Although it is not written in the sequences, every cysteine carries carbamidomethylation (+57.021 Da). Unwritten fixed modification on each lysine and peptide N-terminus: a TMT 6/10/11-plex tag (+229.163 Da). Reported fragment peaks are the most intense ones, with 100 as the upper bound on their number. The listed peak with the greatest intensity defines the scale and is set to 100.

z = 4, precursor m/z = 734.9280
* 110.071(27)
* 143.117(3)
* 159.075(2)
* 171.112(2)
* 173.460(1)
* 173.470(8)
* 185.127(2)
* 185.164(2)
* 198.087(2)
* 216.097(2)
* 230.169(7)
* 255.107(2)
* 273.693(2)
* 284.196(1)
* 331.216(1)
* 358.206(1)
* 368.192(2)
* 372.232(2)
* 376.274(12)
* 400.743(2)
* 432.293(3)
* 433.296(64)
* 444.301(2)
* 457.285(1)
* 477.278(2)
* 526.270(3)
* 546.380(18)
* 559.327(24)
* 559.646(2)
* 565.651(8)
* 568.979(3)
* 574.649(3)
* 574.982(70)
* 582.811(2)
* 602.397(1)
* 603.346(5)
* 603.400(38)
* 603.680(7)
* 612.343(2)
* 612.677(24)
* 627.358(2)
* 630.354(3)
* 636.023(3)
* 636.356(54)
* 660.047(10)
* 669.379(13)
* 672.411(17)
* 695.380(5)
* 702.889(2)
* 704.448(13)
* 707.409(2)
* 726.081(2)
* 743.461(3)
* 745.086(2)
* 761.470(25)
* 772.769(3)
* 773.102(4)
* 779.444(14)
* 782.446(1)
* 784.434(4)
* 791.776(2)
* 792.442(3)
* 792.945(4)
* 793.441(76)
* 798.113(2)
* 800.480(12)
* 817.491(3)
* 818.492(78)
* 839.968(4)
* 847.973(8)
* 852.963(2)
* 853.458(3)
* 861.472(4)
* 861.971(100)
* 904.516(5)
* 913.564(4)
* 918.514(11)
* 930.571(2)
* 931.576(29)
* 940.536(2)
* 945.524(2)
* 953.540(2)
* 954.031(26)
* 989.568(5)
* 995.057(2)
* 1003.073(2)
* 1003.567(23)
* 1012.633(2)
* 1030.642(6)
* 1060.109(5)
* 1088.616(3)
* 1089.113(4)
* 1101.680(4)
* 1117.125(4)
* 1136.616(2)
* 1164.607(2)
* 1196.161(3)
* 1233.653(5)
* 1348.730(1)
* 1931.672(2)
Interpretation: TLDLPTTFDRPVHIAVIGGTGLGK
Match confidence: 0.99
Not ruled out: none found
Elemental formula: C128[13C]8H224N32[15N]2O37
Intensity explained: 85%
Backbone bonds with an ion: 18 of 23
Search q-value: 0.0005
Source protein: S-methyl-5'-thioadenosine phosphorylase (CTHT_0044080, G0S904)
Position in protein: 2-25
Taxon: Chaetomium thermophilum
Observed mass: 2935.683 Da
Order not shown by the fragments: P5-D9, P11-V12
Fragment assignments: 376.274 = y1 | 433.296 = y2 | 546.380 = y3 | 273.693 = y3 2+ | 603.400 = y4 | 704.448 = y5 | 761.470 = y6 | 818.492 = y7 | 931.576 = y8 | 1030.642 = y9 | 1101.680 = y10 | 331.216 = b1 | 444.301 = b2 | 559.327 = b3 | 672.411 = b4 | 1233.653 = b9 | 695.380 = b10 2+ | 793.441 = b12 2+ | 861.971 = b13 2+ | 574.982 = b13 3+ | 918.514 = b14 2+ | 612.677 = b14 3+ | 954.031 = b15 2+ | 636.356 = b15 3+ | 1003.567 = b16 2+ | 669.379 = b16 3+ | 1060.109 = b17 2+ | 1088.616 = b18 2+ | 726.081 = b18 3+ | 1117.125 = b19 2+ | 745.086 = b19 3+ | 1196.161 = b21 2+ | 743.461 = y6-H2O | 372.232 = y6-H2O 2+ | 800.480 = y7-H2O | 400.743 = y7-H2O 2+ | 913.564 = y8-H2O | 457.285 = y8-H2O 2+ | 1012.633 = y9-H2O | 953.540 = b7-H2O | 784.434 = b12-H2O 2+ | 852.963 = b13-H2O 2+ | 853.458 = b13-NH3 2+ | 945.524 = b15-NH3 2+ | 995.057 = b16-NH3 2+ | 143.117 = AV-CO internal | 159.075 = GT internal | 171.112 = AV internal | 185.127 = IA internal | 198.087 = GGT-H2O internal | 216.097 = GGT internal | 284.196 = IAV internal | 110.071 = immonium H | 230.169 = intact tag | 1089.113 = b18 2+ isotope

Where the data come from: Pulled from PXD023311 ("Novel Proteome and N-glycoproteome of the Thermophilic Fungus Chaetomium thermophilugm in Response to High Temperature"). This one is from Thermochaetoides thermophila. Recorded for this sample: strain: CGMCC 3.17990; material: mycelium; medium: CCM medium; time: 3 days growth; temperature: 30, 50 and 55 °C mixed in one TMT set; fraction: 5. The digestion used trypsin. The mass spectrometer used was Q Exactive Plus, with HCD as the fragmentation method.